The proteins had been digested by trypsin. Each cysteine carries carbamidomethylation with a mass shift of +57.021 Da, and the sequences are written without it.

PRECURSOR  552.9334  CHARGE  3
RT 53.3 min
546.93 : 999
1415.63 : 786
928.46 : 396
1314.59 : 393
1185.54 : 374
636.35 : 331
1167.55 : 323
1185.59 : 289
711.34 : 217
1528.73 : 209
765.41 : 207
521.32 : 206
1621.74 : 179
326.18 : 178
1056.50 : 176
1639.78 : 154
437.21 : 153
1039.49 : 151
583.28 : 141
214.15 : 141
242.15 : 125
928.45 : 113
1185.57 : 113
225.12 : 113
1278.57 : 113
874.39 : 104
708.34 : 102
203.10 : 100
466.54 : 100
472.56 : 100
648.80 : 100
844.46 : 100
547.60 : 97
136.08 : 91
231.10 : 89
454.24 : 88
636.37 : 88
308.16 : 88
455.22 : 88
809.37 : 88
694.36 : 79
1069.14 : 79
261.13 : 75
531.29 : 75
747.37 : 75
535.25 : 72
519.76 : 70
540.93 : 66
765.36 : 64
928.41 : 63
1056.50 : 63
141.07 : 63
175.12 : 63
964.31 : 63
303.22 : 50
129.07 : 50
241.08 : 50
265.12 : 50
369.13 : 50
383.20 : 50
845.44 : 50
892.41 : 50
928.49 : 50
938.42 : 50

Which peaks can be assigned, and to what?
y1 at 175.12; y2 at 303.22; y4 at 521.32; y5 at 636.35; y6 2+ at 383.20; y7 at 928.46; y8 at 1056.50; y9 at 1185.54; y10 at 1314.59; y11 at 1415.63; y12 at 1528.73; b2 at 242.15; b7 at 892.41; y6-H2O at 747.37; y8-NH3 at 1039.49; y8-H2O 2+ at 519.76; y9-H2O at 1167.55; y10-H2O 2+ at 648.80; b2-NH3 at 225.12; b4-H2O at 454.24; b4-NH3 at 455.22; b5-H2O at 583.28; b6-H2O at 711.34; b7-H2O at 874.39; a2 at 214.15; precursor-H2O 3+ at 546.93; internal TE-CO at 203.10; internal TE at 231.10; immonium Y at 136.08

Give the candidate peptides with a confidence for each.
QLTEEQYEDFAKR (prob. 99%)

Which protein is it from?
Phospholipid-transporting ATPase (D915_003458, A0A4E0RFL8), residues 630 to 642.

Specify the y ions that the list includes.
y1, y2, y4, y5, y6, y7, y8, y9, y10, y11 and y12.

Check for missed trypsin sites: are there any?
The enzyme failed to cut after K12, giving a count of 1.

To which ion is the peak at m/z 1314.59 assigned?
m/z 1314.59 is y10: the last 10 residues (EEQYEDFAKR), charge 1+.